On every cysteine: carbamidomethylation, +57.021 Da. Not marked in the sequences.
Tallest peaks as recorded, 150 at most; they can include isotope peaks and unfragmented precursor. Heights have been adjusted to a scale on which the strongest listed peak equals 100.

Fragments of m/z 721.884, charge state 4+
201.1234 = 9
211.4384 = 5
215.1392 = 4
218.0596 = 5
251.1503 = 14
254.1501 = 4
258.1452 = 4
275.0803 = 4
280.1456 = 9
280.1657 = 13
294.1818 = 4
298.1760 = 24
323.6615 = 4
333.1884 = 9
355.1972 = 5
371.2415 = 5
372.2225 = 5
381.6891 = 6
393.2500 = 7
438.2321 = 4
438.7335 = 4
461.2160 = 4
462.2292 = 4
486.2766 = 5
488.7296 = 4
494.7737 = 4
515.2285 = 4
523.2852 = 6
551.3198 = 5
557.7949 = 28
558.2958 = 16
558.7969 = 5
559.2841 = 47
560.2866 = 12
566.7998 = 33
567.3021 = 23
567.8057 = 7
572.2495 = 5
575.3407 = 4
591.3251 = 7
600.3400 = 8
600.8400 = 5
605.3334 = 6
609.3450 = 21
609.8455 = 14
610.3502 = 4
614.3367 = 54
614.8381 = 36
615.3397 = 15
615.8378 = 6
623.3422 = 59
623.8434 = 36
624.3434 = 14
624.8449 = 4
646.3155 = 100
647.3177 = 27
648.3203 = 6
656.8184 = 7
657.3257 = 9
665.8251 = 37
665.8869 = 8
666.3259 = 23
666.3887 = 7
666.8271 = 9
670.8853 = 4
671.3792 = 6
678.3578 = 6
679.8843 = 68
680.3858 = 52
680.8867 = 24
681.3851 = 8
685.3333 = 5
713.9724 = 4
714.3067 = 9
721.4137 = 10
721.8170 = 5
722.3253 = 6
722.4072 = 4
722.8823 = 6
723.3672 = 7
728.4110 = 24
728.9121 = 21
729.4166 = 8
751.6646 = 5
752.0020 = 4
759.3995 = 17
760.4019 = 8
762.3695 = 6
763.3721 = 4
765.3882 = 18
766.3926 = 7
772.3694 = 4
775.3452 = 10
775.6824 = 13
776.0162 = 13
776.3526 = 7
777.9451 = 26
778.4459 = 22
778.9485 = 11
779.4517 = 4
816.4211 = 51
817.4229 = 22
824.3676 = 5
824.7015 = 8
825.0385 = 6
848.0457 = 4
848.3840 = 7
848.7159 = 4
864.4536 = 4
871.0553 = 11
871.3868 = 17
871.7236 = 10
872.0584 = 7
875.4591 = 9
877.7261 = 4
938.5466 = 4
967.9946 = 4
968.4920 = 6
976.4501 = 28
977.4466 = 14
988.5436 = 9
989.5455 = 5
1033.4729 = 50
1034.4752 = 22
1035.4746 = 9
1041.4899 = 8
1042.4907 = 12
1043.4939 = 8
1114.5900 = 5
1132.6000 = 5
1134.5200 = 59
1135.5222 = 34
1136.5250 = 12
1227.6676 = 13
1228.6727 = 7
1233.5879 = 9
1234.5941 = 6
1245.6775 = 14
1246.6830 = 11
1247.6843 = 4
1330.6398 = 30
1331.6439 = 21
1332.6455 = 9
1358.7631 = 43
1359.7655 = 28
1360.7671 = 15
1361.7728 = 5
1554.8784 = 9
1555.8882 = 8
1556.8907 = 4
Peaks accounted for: 201.1234 internal SL; 218.0596 internal GC; 251.1503 b_2; 258.1452 internal LGS; 275.0803 internal GCG; 280.1456 y_5 2+; 280.1657 internal PVT-H2O; 294.1818 internal PVP; 298.1760 internal PVT; 323.6615 y_6 2+; 333.1884 y_3; 355.1972 internal PVTG; 381.6891 b_6 2+; 393.2500 internal PVPV; 438.2321 b_7 2+; 438.7335 b_7 2+ 13C; 462.2292 y_4; 488.7296 y_9 2+; 494.7737 b_8 2+; 515.2285 internal PVTGC; 523.2852 b_9 2+; 551.3198 b_15 3+; 557.7949 b_10-H2O 2+; 558.2958 b_10-H2O 2+ 13C; 558.7969 b_10-H2O 2+ 13C2; 559.2841 y_5; 560.2866 y_5 13C; 566.7998 b_10 2+; 567.3021 b_10 2+ 13C; 567.8057 b_10 2+ 13C2; 572.2495 internal PVTGCG; 614.3367 b_11-H2O 2+; 614.8381 b_11-H2O 2+ 13C; 615.3397 b_11-H2O 2+ 13C2; 615.8378 b_11-H2O 2+ 13C3; 623.3422 b_11 2+; 623.8434 b_11 2+ 13C; 624.3434 b_11 2+ 13C2; 624.8449 b_11 2+ 13C3; 646.3155 y_6; 647.3177 y_6 13C; 648.3203 y_6 13C2; 656.8184 y_13-H2O 2+; 657.3257 y_13-H2O 2+ 13C; 665.8251 y_13 2+; 666.3259 y_13 2+ 13C; 666.8271 y_13 2+ 13C2; 670.8853 b_12-H2O 2+; 679.8843 b_12 2+; 680.3858 b_12 2+ 13C; 680.8867 b_12 2+ 13C2; 681.3851 b_12 2+ 13C3; 728.4110 b_13 2+; 728.9121 b_13 2+ 13C; 729.4166 b_13 2+ 13C2; 759.3995 y_7; 760.4019 y_7 13C; 762.3695 b_6; 763.3721 b_6 13C; 777.9451 b_14 2+; 778.4459 b_14 2+ 13C; 778.9485 b_14 2+ 13C2; 779.4517 b_14 2+ 13C3; 816.4211 y_8; 817.4229 y_8 13C; 875.4591 b_7; 976.4501 y_9; 977.4466 y_9 13C; 988.5436 b_8; 989.5455 b_8 13C; 1033.4729 y_10; 1034.4752 y_10 13C; 1035.4746 y_10 13C2; 1114.5900 b_10-H2O; 1132.6000 b_10; 1134.5200 y_11; 1135.5222 y_11 13C; 1136.5250 y_11 13C2; 1227.6676 b_11-H2O; 1228.6727 b_11-H2O 13C; 1233.5879 y_12; 1234.5941 y_12 13C; 1245.6775 b_11; 1246.6830 b_11 13C; 1247.6843 b_11 13C2; 1330.6398 y_13; 1331.6439 y_13 13C; 1332.6455 y_13 13C2; 1358.7631 b_12; 1359.7655 b_12 13C; 1360.7671 b_12 13C2; 1361.7728 b_12 13C3; 1554.8784 b_14; 1555.8882 b_14 13C; 1556.8907 b_14 13C2
Leading candidate: LHTCLHLLGSLIPVPVTGCGISPESAR
Confidence: 99%
Modified residues: only the fixed ones
Chemical formula: C126H210N36O37S2
Bond coverage: 20 of 26
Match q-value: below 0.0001
Protein match: Alanyl-tRNA editing protein (H16_A2657, Q0K8D4)
Location: 104-130
Neutral mass: 2883.507 Da
Residues whose order the peaks leave open: L1-H2, T3-H6, S25-R27

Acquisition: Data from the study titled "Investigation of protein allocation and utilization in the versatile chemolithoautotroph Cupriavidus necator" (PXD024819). Material from Cupriavidus necator H16 was analysed. The digestion used trypsin. Measured on Q Exactive HF (HCD).